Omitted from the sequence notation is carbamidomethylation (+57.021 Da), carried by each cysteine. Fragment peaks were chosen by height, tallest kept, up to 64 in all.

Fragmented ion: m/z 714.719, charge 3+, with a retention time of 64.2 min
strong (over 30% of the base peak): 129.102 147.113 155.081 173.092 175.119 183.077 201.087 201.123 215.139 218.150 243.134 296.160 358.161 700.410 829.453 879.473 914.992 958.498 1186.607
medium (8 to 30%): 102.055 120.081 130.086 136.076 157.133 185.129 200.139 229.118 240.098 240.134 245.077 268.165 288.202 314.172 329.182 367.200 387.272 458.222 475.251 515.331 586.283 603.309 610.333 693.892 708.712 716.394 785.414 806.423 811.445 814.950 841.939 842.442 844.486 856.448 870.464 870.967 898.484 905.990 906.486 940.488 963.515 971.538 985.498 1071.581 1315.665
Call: EAIAELEREKEKLQQEAK
Confidence: 99%
Other possibilities: nothing close
Modified residues: none
Intensity explained: 62%
Bond coverage: 12 of 17
Protein's organism: Homo sapiens
Precursor neutral mass: 2141.135 Da
Annotation:
a1+ 102.06
y1-H2O+ 129.10
y1-NH3+ 130.09
y1+ 147.11
internal AI-CO 157.13
a2+ 173.09
b2-H2O+ 183.08
internal AI 185.13
y2-H2O+ 200.14
b2+ 201.09
y2-NH3+ 201.12
internal EL-CO 215.14
y2+ 218.15
internal EL 243.13
b3-H2O+ 296.16
b3+ 314.17
y3-H2O+ 329.18
b4-H2O+ 367.20
y4-NH3+ 458.22
y4+ 475.25
y5-NH3+ 586.28
y5+ 603.31
y15+++ 610.33
y11++ 693.89
p-H2O+++ 708.71
y6+ 716.39
y13++ 814.95
y7+ 844.49
y14-H2O++ 870.46
y14-NH3++ 870.97
y14++ 879.47
b15++ 898.48
y15-H2O++ 905.99
y15-NH3++ 906.49
y15++ 914.99
y16++ 971.54
p++ 1071.58

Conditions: The material is from Homo sapiens. The sample: strain: primary human umbilical vein endothelial cells (HUVEC); material: cells; extract: nuclear protein fraction; treatment: untreated control; method: Q Exactive, data-dependent label-free. The proteins had been digested by trypsin. Note that fragmentation was by HCD.